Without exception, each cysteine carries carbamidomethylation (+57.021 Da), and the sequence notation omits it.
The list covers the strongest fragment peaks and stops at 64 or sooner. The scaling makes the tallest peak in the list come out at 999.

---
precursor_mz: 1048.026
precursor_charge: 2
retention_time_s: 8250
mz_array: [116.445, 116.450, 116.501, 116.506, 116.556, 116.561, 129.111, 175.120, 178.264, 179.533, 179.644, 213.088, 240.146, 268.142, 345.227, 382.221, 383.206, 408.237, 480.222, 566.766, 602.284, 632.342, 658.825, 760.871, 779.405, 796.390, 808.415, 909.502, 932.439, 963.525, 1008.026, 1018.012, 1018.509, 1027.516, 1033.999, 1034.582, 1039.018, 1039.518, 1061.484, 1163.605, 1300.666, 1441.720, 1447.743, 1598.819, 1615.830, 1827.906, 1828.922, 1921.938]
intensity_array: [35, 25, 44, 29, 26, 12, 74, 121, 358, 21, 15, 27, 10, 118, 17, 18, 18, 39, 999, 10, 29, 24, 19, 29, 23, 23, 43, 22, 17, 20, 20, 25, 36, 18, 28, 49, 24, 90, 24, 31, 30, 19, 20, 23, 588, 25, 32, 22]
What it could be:
#1 [-17.0265]-QRPDPAFHEAALFGAISER (confident, 99%)
PTMs: cyclisation to pyroglutamate on the N-terminus | Elemental formula: C94H139N27O28 | Explained intensity: 71% | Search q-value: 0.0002 | Protein: Probable 3-oxoacyl-(Acyl-carrier-protein) synthase II protein (RHE_CH02475, Q2K7D4) | Taxon: Rhizobium etli | Neutral mass: 2094.037 Da | Order not fixed by the main ion series: Q1-R2, P3-D4, P5-A6, I16-E18
Peaks accounted for: 175.12 [y1], 213.09 [PD internal], 240.15 [a2], 268.14 [b2], 480.22 [b4], 566.77 [b10²⁺], 602.28 [b11²⁺], 632.34 [y6], 658.83 [b12²⁺], 760.87 [b14²⁺], 779.41 [y7], 796.39 [b15²⁺], 808.42 [y15²⁺], 932.44 [b8], 963.53 [y9], 1039.02 [precursor-H2O²⁺], 1039.52 [precursor-NH3²⁺], 1061.48 [b9], 1163.61 [y11], 1300.67 [y12], 1447.74 [y13], 1598.82 [y15-NH3], 1615.83 [y15], 1827.91 [y17], 1828.92 [y17 iso1]

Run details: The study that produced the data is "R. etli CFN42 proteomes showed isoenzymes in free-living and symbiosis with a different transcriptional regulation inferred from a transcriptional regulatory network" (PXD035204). Organism of origin: Rhizobium etli CFN 42. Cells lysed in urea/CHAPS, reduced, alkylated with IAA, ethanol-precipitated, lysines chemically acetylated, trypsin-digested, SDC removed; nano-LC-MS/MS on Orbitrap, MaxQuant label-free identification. Sample details: strain: CFN42; material: bacteroids from root nodules; setting: symbiosis with Phaseolus vulgaris; time: 18 days post-inoculation. Peptides were generated by digestion with trypsin. Instrument: LTQ (fragmentation by HCD).